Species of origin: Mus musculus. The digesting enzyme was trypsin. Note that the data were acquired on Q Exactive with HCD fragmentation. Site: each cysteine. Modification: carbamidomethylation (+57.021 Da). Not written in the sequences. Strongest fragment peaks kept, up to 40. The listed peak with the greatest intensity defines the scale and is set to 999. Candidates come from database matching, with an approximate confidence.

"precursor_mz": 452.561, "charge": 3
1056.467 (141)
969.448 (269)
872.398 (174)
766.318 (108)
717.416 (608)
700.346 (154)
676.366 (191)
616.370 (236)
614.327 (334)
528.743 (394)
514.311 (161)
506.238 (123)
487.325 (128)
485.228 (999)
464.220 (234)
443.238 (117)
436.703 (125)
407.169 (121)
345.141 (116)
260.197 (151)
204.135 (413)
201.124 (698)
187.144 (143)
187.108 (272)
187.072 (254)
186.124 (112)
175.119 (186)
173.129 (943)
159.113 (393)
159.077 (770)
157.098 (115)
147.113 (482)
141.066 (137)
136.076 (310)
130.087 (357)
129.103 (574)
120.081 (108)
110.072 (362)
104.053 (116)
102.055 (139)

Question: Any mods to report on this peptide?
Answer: Nope.

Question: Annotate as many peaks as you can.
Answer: 147.113 -> y1 +K; 204.135 -> y2 +G; 464.220 -> y4 +ME; 700.346 -> y6 +HV; 872.398 -> y8 +GD; 436.703 -> y8 2+; 969.448 -> y9 +P; 485.228 -> y9 2+; 528.743 -> y10 2+ +S; 187.108 -> b2 +VS; 129.103 -> y1-H2O; 130.087 -> y1-NH3; 186.124 -> y2-H2O; 159.113 -> a2; 159.077 -> internal EG-CO; 173.129 -> internal SI-CO; 187.072 -> internal EG; 201.124 -> internal SI; 407.169 -> internal PGDH; 506.238 -> internal PGDHV; 102.055 -> Imm-E; 104.053 -> Imm-M; 110.072 -> Imm-H

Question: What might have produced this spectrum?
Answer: VSISPGDHVMEGK [99%]

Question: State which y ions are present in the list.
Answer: y1, y2, y4, y6, y8, y9 and y10.

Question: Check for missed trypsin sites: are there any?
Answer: None were missed.

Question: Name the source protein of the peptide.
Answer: B-cell receptor CD22 (Cd22, P35329), residues 619 to 631.

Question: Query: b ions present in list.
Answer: b2.